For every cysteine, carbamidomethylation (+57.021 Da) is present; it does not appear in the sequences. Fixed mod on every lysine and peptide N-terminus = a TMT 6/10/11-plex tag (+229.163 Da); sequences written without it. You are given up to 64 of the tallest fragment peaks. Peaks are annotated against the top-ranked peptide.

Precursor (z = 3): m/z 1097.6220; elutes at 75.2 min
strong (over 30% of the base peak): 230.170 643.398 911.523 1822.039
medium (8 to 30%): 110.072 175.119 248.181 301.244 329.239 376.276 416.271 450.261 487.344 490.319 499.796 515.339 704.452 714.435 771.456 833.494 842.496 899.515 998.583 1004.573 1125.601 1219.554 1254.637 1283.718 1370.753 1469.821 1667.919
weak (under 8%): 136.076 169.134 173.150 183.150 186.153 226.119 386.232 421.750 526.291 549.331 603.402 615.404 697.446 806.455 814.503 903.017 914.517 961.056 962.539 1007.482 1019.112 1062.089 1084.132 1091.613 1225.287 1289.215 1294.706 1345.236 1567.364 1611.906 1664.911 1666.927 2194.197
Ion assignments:
mz,ion
136.076,Y immonium
230.170,intact tag
301.244,a1
329.239,b1
376.276,y1
416.271,b2
487.344,a3
490.319,y2
515.339,b3
603.402,y3
615.404,a4
643.398,b4
697.446,int. PIKE
704.452,y4
714.435,b5
771.456,b6
806.455,y9^2+
814.503,a7
833.494,y5
842.496,b7
899.515,b8
903.017,y11-NH3^2+
911.523,y11^2+
961.056,y12^2+
962.539,y6
998.583,b9
1004.573,y13^2+
1019.112,b17^2+
1062.089,y14^2+
1091.613,precursor-H2O^3+
1125.601,y7
1254.637,y8
1283.718,b12
1289.215,y20^2+
1370.753,b13
1469.821,b14
1611.906,y9
1822.039,y11
2194.197,y15
Top candidate: VSVQAGAGVVADSVPIKEYEETLNK - 0.99
Cleavages seen: 23 of 24 | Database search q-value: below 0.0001 | Observed mass: 3289.844 Da

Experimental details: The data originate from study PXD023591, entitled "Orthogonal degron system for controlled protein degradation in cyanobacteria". organism=Synechococcus elongatus PCC 7942 = FACHB-805. The sample: strain: PCC 7942; method: TMT labelling, nanoLC-MS/MS Q Exactive HF-X, HCD DDA; mixed conditions: uninduced, 2 h induced, 4 h induced degron system (3 replicates each). Cleaved with trypsin.